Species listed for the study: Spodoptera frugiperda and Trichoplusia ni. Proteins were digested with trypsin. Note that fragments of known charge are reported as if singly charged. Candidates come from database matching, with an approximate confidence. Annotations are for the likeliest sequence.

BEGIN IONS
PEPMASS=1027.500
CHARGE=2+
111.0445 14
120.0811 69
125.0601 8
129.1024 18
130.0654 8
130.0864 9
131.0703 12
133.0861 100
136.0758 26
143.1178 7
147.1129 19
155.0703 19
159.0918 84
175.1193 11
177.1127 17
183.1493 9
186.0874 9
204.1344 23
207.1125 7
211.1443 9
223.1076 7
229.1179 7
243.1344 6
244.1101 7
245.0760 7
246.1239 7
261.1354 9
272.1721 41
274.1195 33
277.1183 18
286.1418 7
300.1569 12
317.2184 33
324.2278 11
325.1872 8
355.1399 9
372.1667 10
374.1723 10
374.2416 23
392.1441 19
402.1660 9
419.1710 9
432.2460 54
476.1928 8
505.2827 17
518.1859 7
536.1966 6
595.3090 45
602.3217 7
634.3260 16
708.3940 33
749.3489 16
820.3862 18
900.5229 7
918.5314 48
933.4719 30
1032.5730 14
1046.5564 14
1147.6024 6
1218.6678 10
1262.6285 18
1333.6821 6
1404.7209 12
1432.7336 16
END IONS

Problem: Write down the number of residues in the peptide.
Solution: Peptide length = 19 residues.

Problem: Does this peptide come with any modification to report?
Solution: Nope.

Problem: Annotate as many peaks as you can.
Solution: y1 147.1129, y2 204.1344, y3 317.2184, y4 374.2416, y5 505.2827, y6 634.3260, y7 749.3489, y8 820.3862, y9 933.4719, y10 1046.5564, y11 1147.6024, y12 1262.6285, y14 1432.7336, y1-H2O 129.1024, y1-NH3 130.0864, b3-H2O 419.1710, b4-H2O 476.1928, a2 223.1076, int. GID 286.1418, int. LAD 300.1569, int. WGQ 372.1667, imm(Y) 136.0758, imm(W) 159.0918

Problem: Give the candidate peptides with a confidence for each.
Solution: YSWGQGIDTILADEMGLGK, secure, 99%

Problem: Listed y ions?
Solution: y1, y2, y3, y4, y5, y6, y7, y8, y9, y10, y11, y12 and y14.